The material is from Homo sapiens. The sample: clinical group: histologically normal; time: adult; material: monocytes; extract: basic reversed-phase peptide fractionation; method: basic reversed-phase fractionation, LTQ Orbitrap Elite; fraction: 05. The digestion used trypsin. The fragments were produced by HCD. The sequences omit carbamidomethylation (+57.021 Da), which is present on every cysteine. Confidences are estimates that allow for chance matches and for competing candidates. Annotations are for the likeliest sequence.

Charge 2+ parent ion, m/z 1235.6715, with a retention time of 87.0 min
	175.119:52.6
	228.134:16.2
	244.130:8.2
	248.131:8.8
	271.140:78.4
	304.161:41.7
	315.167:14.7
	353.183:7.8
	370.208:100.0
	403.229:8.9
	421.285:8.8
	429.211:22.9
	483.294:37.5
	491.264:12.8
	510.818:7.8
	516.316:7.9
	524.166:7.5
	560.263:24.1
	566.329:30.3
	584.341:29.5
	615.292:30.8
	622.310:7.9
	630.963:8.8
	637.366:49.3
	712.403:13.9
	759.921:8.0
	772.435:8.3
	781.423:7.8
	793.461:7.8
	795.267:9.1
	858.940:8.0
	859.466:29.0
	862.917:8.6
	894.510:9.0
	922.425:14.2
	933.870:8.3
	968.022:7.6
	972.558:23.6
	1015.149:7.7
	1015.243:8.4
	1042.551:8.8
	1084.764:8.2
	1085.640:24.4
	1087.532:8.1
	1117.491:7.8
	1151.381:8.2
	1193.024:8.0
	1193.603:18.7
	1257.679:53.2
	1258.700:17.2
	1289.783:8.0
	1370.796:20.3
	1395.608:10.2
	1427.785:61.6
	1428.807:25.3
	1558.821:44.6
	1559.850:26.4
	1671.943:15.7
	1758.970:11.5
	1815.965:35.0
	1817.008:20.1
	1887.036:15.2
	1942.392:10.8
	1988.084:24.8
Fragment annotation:
m/z 175.12: y1+
m/z 304.16: y2+
m/z 403.23: y3+
m/z 516.32: y4+
m/z 772.44: y6+
m/z 859.47: y7+
m/z 972.56: y8+
m/z 1085.64: y9+
m/z 1257.68: y11+
m/z 1427.79: y13+
m/z 1558.82: y14+
m/z 1671.94: y15+
m/z 1758.97: y16+
m/z 1815.97: y17+
m/z 1887.04: y18+
m/z 1988.08: y19+
m/z 271.14: b2+
m/z 370.21: b3+
m/z 483.29: b4+
m/z 584.34: b5+
m/z 712.40: b7+
m/z 1042.55: y20-NH3++
m/z 353.18: b3-NH3+
m/z 566.33: b5-H2O+
m/z 637.37: b6-H2O+
m/z 781.42: b8-H2O+
m/z 894.51: b9-H2O+
m/z 228.13: internal QV
Shortlist:
#1 [+43.0058]-VQVLTAGSLMGLGDIISQQLVER (very high, 99%)
PTMs: carbamylation on the N-terminus | Chemical formula: C106H184N30O35S | Precursor mass error: +0.9 ppm | Protein match: Mitochondrial inner membrane protein Mpv17 (MPV17, P39210) | Taxon: Homo sapiens | Residues whose order the peaks leave open: V1-Q2, G11-L12, G13-D14